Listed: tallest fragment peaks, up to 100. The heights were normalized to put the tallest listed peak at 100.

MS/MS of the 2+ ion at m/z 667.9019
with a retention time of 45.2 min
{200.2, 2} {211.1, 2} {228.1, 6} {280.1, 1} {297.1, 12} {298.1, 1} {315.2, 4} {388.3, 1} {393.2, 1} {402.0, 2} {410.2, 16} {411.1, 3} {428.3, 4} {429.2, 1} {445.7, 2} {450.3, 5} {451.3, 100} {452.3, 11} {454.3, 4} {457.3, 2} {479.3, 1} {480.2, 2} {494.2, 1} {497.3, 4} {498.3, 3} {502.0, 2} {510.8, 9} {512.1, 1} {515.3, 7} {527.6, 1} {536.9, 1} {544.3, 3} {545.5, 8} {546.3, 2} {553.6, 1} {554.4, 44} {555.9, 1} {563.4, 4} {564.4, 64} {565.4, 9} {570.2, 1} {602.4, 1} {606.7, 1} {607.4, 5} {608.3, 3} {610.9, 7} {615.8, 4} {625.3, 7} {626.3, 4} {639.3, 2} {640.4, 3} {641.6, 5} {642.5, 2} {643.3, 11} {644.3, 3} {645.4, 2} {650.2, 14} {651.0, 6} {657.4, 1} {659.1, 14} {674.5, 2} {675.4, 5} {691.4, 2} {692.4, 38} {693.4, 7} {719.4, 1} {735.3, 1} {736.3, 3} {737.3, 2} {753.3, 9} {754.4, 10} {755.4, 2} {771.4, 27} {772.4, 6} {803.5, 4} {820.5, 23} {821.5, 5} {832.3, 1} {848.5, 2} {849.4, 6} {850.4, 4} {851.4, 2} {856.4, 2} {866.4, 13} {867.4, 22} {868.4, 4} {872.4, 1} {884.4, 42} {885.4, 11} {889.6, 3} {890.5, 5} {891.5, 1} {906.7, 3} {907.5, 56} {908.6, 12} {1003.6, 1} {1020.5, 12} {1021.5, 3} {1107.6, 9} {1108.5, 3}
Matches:
* NLSLSQQLK[TMTpro] (prob. 0.99)
Modifications: a TMTpro tag on K9; Elemental formula: C52[13C]7H104N14[15N]2O18; Share of listed intensity explained: 83%; Bond coverage: 8 of 8; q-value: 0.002; Taxon: Homo sapiens; Measured neutral mass: 1333.789 Da; Order not fixed by the main ion series: none
Assigned peaks: 451.3 [y1], 564.4 [y2], 907.5 [y5], 554.4 [y7²⁺], 884.4 [b8], 692.4 [y3], 771.4 [b7], 820.5 [y4], 867.4 [b8-NH3], 410.2 [b4-H2O], 659.1 [parent-H2O²⁺], 866.4 [b8-H2O], 908.6 [y5 13C], 297.1 [b3-H2O], 1020.5 [y6], 885.4 [b8 13C], 452.3 [y1 13C], 643.3 [b6], 754.4 [b7-NH3], 565.4 [y2 13C], 753.3 [b7-H2O], 510.8 [y6²⁺], 1107.6 [y7], 545.5 [y7-H2O²⁺], 515.3 [b5], 610.9 [y8²⁺], 693.4 [y3 13C], 625.3 [b6-H2O], 772.4 [b7 13C], 228.1 [b2], 821.5 [y4 13C], 675.4 [y3-NH3], 890.5 [y5-NH3], 454.3 [y5²⁺], 803.5 [y4-NH3], 868.4 [b8-NH3 13C], 497.3 [b5-H2O], 315.2 [b3], 428.3 [b4], 1021.5 [y6 13C], 1108.5 [y7 13C], 889.6 [y5-H2O], 644.3 [b6 13C], 755.4 [b7-NH3 13C], 891.5 [y5-NH3 13C], 429.2 [b4 13C]

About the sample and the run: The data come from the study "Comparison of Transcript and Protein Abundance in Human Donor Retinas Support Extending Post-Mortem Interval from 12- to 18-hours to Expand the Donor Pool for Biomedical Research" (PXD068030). The material is from Homo sapiens. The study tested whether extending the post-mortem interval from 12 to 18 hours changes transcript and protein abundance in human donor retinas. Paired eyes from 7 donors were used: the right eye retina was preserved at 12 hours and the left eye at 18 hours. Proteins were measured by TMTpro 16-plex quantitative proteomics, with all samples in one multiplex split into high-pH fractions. Experimental condition: material: retina (macular punch inferior to fovea); mixed in multiplex: post-mortem interval 12 h and 18 h, 7 donors; fraction: high pH fraction 22% acetonitrile. Proteins were subjected to digestion with trypsin. Data were collected with CID fragmentation on Orbitrap Eclipse. MS2 resolution: low (0.5 m/z tolerance).